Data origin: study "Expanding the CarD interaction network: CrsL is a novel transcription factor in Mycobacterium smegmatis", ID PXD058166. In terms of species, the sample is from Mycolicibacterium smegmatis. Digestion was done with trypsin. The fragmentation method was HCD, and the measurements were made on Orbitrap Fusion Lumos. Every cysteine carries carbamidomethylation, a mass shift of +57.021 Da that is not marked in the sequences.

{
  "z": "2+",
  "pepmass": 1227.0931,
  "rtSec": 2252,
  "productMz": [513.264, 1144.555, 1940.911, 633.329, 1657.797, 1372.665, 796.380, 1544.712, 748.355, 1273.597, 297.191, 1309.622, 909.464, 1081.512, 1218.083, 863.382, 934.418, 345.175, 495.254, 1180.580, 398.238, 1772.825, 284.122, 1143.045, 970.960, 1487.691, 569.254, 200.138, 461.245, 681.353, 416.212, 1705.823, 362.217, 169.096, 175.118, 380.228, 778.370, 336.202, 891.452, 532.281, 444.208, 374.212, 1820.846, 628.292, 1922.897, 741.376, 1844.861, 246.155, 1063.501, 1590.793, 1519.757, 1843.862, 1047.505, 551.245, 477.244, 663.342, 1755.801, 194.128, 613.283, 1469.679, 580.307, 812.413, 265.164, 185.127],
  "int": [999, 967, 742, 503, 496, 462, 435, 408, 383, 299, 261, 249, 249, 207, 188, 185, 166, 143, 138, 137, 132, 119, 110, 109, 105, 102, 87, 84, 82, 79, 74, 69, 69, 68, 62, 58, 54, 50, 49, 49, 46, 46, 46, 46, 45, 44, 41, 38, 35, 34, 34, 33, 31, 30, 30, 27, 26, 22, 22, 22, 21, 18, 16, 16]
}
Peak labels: 175.118: y1 | 246.155: y2 | 374.212: y3 | 461.245: y4 | 532.281: y5 | 633.329: y6 | 748.355: y7 | 863.382: y8 | 934.418: y9 | 1047.505: y10 | 1144.555: y11 | 1273.597: y12 | 1372.665: y13 | 1487.691: y14 | 1544.712: y15 | 1657.797: y16 | 1772.825: y17 | 1843.862: y18 | 1940.911: y19 | 970.960: y19++ | 1143.045: y22++ | 169.096: b2 | 297.191: b3 | 398.238: b4 | 513.264: b5 | 681.353: b7 | 796.380: b8 | 909.464: b9 | 1081.512: b11 | 1180.580: b12 | 1309.622: b13 | 1519.757: b15 | 1590.793: b16 | 1705.823: b17 | 1820.846: b18 | 628.292: y12-H2O++ | 1469.679: y14-H2O | 1755.801: y17-NH3 | 1922.897: y19-H2O | 380.228: b4-H2O | 495.254: b5-H2O | 663.342: b7-H2O | 778.370: b8-H2O | 891.452: b9-H2O | 1063.501: b11-H2O | 1218.083: parent-H2O++ | 185.127: internal-LA | 200.138: internal-AK | 284.122: internal-DPA | 345.175: internal-KTD | 416.212: internal-AKTD | 569.254: internal-PADLGD | 613.283: internal-PLADDT | 1844.861: y18 isotope
Interpretation: PAKTDPADLGDVEPLADDTASQAR (near certain, 99%)
Monoisotopic mass: 2452.1718 Da; Precursor error: -0.1 ppm; Explained intensity: 97%; Bonds covered: 22 of 23; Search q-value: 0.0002; Source protein: Uncharacterized protein (MSMEI_5730, I7GFU6); Protein positions: 2-25; Organism: Mycolicibacterium smegmatis